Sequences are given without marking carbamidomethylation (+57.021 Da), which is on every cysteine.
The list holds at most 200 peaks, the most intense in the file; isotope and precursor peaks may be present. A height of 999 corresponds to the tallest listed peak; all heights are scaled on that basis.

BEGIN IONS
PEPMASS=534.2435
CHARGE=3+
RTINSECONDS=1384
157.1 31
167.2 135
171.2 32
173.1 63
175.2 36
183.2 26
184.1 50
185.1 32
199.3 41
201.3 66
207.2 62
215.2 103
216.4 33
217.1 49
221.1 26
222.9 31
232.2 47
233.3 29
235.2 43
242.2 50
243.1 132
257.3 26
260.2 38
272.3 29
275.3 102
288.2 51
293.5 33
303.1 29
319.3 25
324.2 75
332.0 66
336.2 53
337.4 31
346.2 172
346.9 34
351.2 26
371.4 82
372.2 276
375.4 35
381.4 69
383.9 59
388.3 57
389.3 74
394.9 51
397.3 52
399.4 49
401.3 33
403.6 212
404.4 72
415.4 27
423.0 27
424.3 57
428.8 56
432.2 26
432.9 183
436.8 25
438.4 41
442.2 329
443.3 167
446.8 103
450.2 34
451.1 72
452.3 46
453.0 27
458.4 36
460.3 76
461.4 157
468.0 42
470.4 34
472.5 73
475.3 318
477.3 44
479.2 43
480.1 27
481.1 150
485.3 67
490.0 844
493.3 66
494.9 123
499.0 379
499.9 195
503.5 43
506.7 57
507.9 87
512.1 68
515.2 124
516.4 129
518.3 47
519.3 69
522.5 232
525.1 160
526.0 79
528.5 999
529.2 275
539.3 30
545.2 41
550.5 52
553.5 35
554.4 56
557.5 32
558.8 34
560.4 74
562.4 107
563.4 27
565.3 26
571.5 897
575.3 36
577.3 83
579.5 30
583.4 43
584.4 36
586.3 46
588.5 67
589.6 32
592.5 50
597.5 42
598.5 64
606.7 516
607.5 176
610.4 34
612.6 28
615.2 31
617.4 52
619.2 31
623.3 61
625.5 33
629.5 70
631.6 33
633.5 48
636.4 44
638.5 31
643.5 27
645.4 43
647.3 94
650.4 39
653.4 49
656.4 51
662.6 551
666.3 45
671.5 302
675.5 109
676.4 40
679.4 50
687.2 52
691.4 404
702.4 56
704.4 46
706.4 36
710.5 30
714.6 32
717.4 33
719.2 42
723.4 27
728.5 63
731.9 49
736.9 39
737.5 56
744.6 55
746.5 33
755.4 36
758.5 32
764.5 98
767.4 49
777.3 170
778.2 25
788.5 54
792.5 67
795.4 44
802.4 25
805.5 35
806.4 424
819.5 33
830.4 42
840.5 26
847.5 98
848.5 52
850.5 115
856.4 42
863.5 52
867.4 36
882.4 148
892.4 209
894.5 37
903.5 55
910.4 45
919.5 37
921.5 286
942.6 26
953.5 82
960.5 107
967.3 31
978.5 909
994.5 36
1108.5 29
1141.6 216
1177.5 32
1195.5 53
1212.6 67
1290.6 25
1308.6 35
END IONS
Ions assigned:
| m/z | ion |
|---|---|
| 528.5 | prec-H2O+++ |
| 978.5 | y9 |
| 571.5 | y10++ |
| 490.0 | y9++ |
| 606.7 | y11++ |
| 806.4 | y7 |
| 691.4 | y6 |
| 499.0 | b9++ |
| 475.3 | y4 |
| 671.5 | y12++ |
| 921.5 | y8 |
| 372.2 | b3-NH3 |
| 1141.6 | y10 |
| 403.6 | y7++ |
| 346.2 | y6++ |
| 777.3 | b7-H2O |
| 461.4 | y8++ |
| 243.1 | b2-NH3 |
| 960.5 | y9-H2O |
| 562.4 | y10-H2O++ |
| 446.8 | b8-H2O++ |
| 275.3 | y2 |
| 1212.6 | y11 |
| 623.3 | b5 |
| 388.3 | y3 |
| 232.2 | a2 |
| 910.4 | b8 |
| 260.2 | b2 |
| 778.2 | b7-H2O 13C |
Plausible peptides:
- QMEAYGDDSESIKK, probability 99%
Mods: none
Calculated mass: 1599.7087 Da
Precursor error: +0.0 ppm
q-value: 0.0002
Residues the ladder does not order: Q1-M2

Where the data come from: Cell pellet bead-beaten in RIPA buffer; proteins separated on 3-8% Tris-acetate gel, silver-stained, sliced by size range, reduced, alkylated, trypsin-digested in gel; nanoLC-MS/MS on Orbitrap Fusion Lumos. Proteins were subjected to digestion with trypsin. Analysis was carried out on Orbitrap Fusion Lumos. The fragment scans are low resolution (about ±0.5 m/z).